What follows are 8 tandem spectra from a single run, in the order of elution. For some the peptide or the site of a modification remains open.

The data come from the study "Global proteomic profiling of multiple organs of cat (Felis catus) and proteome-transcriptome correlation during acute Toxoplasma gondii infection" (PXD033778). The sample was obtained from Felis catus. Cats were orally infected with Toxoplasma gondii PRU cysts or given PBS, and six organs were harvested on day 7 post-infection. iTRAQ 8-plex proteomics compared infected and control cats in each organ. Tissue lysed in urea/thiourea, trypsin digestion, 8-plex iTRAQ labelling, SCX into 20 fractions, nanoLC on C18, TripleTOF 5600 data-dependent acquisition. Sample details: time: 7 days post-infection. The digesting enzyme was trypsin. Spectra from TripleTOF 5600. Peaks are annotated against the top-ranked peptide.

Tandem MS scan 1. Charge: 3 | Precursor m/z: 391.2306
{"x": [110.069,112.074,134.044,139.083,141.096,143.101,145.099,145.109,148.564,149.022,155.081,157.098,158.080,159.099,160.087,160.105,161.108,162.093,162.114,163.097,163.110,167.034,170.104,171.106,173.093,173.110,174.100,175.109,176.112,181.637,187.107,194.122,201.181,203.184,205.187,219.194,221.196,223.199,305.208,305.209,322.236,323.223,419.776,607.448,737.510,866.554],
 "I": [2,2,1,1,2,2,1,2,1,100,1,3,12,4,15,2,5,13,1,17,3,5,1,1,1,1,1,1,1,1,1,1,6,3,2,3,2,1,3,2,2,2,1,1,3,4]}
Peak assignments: no assignments
Candidates: unidentified
Measured neutral mass: 1170.670 Da

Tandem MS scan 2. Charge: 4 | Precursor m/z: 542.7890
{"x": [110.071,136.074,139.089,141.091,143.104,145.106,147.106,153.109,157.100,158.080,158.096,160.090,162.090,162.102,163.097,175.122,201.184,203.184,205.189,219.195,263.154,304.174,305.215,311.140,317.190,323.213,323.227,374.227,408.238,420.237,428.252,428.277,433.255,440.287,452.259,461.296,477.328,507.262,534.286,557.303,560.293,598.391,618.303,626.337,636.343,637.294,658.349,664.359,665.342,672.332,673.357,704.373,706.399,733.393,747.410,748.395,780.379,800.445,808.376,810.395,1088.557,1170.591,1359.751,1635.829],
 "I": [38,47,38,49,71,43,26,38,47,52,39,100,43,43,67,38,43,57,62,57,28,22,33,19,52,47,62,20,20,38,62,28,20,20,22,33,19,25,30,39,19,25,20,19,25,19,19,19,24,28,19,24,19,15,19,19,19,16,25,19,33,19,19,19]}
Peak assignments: no assignments
Candidates: no confident match
Measured neutral mass: 2167.127 Da

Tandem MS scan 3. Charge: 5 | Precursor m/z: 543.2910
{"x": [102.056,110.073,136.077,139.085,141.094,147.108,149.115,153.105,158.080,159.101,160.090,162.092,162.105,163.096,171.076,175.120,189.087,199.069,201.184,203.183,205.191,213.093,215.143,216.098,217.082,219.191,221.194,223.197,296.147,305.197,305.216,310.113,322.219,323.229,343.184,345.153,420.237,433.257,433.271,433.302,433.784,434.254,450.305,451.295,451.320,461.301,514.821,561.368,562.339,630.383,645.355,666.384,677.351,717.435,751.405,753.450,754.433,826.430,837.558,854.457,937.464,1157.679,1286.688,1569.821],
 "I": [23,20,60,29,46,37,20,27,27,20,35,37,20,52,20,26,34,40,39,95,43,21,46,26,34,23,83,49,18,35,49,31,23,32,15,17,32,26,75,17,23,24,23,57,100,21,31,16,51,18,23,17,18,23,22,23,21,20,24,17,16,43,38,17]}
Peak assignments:
ion	m/z
y1 +K(itraq8)	451.320
y4 +SSQ	753.450
b1 +(itraq8)-Q	433.271
b3 2+ +K(itraq8)Y	514.821
b4 +E	1157.679
b7 2+ +ESQ	751.405
y2-H2O	561.368
imm. E	102.056
imm. Y	136.077
tag ion	305.216
Candidates:
1. (itraq8)-QK(itraq8)YEESQSELESSQK(itraq8): 0.90
Elemental formula: C95[13C]21H190N29[15N]3O41; Taxon: Felis catus; Measured neutral mass: 2711.419 Da; Order not shown by the fragments: K2-Y3, E5-Q7, S8-E11, S12-Q14

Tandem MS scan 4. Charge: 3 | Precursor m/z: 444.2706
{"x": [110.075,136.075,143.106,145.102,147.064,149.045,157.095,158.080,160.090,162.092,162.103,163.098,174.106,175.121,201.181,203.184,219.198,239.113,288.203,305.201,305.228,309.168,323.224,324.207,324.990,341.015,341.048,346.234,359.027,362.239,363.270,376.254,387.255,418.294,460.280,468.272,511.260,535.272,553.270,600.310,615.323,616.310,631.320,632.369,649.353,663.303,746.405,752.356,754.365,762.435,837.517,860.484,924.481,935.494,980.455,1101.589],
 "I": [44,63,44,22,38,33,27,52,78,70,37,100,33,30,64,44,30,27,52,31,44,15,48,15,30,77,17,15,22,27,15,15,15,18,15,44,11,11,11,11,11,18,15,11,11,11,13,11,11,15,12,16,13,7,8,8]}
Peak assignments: no assignments
Candidates: unassigned
Measured neutral mass: 1329.790 Da

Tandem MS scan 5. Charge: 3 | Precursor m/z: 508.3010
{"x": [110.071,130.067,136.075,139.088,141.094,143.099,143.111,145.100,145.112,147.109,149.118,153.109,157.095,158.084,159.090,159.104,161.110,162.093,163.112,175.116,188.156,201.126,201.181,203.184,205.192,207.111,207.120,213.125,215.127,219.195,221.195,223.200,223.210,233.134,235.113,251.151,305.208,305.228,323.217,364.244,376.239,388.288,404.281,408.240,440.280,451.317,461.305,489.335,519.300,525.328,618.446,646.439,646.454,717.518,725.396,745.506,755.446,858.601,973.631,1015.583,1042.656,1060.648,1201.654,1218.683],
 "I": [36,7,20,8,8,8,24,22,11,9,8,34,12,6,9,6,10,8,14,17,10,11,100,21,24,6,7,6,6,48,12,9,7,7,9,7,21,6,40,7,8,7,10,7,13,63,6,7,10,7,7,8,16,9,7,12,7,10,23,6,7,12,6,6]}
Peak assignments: no assignments
Candidates: none found
Measured neutral mass: 1521.881 Da

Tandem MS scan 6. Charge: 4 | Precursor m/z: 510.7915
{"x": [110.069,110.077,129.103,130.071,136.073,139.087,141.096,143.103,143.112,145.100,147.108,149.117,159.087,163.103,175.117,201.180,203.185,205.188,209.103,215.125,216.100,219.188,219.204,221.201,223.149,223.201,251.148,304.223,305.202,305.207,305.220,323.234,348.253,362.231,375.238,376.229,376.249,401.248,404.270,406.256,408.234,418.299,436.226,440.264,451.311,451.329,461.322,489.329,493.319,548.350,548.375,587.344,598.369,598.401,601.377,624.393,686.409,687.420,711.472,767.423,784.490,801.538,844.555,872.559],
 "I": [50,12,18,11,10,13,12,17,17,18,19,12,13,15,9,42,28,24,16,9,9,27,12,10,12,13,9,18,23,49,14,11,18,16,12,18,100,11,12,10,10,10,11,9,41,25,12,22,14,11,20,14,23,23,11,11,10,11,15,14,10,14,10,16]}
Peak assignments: no assignments
Candidates: not identified
Measured neutral mass: 2039.137 Da

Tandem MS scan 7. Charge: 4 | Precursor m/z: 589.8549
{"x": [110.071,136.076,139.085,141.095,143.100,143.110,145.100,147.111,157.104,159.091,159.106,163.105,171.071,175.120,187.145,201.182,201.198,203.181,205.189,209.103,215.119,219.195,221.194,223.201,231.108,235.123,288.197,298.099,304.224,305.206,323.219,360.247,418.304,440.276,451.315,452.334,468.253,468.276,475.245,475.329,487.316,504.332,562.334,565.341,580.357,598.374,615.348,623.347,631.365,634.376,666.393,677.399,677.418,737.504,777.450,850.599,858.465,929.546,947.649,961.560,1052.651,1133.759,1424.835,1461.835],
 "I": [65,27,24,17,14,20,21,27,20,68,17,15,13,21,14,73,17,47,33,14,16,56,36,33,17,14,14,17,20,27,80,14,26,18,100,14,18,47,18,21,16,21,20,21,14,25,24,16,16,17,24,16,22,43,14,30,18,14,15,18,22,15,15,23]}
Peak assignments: no assignments
Candidates: unknown
Measured neutral mass: 2355.390 Da

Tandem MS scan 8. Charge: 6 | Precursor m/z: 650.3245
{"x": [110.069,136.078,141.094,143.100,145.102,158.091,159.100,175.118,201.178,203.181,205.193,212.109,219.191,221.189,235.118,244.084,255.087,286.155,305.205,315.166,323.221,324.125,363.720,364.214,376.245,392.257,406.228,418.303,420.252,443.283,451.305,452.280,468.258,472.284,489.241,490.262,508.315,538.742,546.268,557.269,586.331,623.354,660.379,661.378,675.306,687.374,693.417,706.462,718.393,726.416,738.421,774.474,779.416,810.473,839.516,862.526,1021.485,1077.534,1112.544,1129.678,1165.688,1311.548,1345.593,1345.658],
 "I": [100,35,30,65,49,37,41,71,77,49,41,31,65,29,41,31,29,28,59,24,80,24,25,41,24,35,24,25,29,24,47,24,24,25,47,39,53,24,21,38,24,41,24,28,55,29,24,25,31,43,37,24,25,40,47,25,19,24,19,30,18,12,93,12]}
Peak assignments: no assignments
Candidates: unassigned
Measured neutral mass: 3895.903 Da